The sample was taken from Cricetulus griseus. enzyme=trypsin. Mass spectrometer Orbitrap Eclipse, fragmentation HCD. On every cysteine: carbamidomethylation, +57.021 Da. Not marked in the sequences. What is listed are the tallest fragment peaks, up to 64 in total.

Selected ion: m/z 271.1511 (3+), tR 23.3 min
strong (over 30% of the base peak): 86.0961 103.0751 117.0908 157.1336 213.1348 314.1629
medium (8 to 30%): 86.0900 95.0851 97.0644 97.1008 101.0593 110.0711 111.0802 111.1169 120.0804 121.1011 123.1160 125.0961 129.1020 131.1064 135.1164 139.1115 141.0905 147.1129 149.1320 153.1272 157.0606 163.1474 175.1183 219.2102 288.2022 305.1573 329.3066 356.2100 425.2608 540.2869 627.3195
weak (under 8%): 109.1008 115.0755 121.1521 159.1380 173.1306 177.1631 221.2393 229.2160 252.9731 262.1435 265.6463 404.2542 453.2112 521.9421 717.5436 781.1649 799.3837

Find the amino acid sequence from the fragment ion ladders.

With m/z 271.1511 and charge 3+, the precursor has a neutral mass of 810.431 Da.

We read the y series from the C-terminus, starting from water plus a proton (19.018):
y1 175.1183: +156.1005 = R
y2 288.2022: +113.0839 = L/I
y3 425.2608: +137.0586 = H
y4 540.2869: +115.0261 = D
y5 627.3195: +87.0326 = S
From the end of the y ladder to the whole peptide (MH+): 184.12 = maybe A + L/I; order not shown

Together the steps give {184.12}SDHLR, with each open stretch written as its mass. Any L could be I.

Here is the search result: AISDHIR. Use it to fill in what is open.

- AI: calculated 184.121, observed 184.12
The whole peptide comes to 810.435 Da, against 810.431 measured.

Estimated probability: 98%
Explained peaks:
- immonium L/I, 86.0961
- y5²⁺, 314.1629
- y3²⁺, 213.1348
- a2, 157.1336
- immonium H, 110.0711
- y3, 425.2608
- y1, 175.1183
- y2, 288.2022
- y5, 627.3195
- y5-H2O²⁺, 305.1573
- y4, 540.2869
- internal ISDH, 453.2112